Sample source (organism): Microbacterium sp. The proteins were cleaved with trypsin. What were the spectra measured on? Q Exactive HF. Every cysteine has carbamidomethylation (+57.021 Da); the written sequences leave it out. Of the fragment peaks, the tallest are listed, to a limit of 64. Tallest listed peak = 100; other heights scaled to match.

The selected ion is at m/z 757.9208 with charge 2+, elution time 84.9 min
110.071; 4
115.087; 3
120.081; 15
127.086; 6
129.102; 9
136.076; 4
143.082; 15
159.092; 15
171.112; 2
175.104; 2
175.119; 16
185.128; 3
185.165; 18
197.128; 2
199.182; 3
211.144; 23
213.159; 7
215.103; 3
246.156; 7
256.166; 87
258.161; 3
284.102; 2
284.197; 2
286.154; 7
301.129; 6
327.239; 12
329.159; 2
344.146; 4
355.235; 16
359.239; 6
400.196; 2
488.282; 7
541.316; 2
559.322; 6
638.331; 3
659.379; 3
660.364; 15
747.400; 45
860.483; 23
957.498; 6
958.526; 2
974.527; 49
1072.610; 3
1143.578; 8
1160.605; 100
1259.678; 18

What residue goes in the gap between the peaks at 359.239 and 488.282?
Gap: 129.043 | Match: glutamate (E) | Residue mass: 129.043

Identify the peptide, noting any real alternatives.
AALVWNLSTAELAR
Estimated probability: 95%
Other candidates: AALVWNISTAELAR (5%)
The sequence fits with Ile and with Leu.

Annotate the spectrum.
115.087 (a2) | 143.082 (b2) | 159.092 (imm W) | 175.119 (y1) | 185.128 (int. AL) | 185.165 (int. LV-28) | 213.159 (int. LV) | 246.156 (y2) | 256.166 (b3) | 258.161 (int. VW-28) | 284.197 (int. ALV) | 286.154 (int. VW) | 301.129 (int. WN) | 327.239 (a4) | 355.235 (b4) | 359.239 (y3) | 400.196 (int. VWN) | 488.282 (y4) | 541.316 (b5) | 559.322 (y5) | 638.331 (b6-17) | 660.364 (y6) | 747.400 (y7) | 860.483 (y8) | 957.498 (y9-17) | 974.527 (y9) | 1143.578 (y10-17) | 1160.605 (y10) | 1259.678 (y11)

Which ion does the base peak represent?
That peak, m/z 1160.605, is y10: the last 10 residues (WNLSTAELAR), charge 1+.

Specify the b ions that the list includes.
b2, b3, b4 and b5.

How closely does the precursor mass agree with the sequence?
m/z calculated: 757.9199. Resulting error: +1.2 ppm.